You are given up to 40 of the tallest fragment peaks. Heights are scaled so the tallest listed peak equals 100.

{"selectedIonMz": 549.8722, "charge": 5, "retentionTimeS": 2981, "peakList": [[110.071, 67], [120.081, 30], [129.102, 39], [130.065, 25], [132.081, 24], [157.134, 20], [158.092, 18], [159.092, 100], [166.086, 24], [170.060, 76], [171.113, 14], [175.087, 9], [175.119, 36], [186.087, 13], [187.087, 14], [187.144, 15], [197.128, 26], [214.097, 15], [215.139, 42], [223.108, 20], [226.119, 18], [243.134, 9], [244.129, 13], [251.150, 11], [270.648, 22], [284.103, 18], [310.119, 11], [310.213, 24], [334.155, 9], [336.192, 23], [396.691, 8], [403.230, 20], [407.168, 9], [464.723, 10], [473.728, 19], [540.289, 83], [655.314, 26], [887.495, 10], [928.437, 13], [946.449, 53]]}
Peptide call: WNAIELDKFWVM[Oxidation]LHPGHN[Deamidated]HLDR
How sure: 0.90
Modifications: oxidation on M12 and deamidation on N18
Backbone bonds with an ion: 6 of 21
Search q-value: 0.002
From protein: Tyrosinase copper-binding domain-containing protein (O3P69_015327, A0AAW0T6A2)
Fragment matches:
ion	m/z
immonium H	110.071
immonium F	120.081
y1-NH3	158.092
immonium W	159.092
y1	175.119
NA internal	186.087
IE-CO internal	215.139
IE internal	243.134
DK internal	244.129
LH internal	251.150
y4(2+)	270.648
b2-NH3	284.103
FW internal	334.155
y6(2+)	396.691
y3	403.230
PGHN[Deamidated] internal	407.168
y8-H2O(2+)	464.723
y8(2+)	473.728
y4	540.289
y5	655.314
y8-H2O	928.437
y8	946.449

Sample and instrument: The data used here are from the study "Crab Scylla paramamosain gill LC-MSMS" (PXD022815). The sample was obtained from Scylla paramamosain. Protease used: trypsin. Spectra were acquired by HCD fragmentation; the instrument was Orbitrap Fusion Lumos.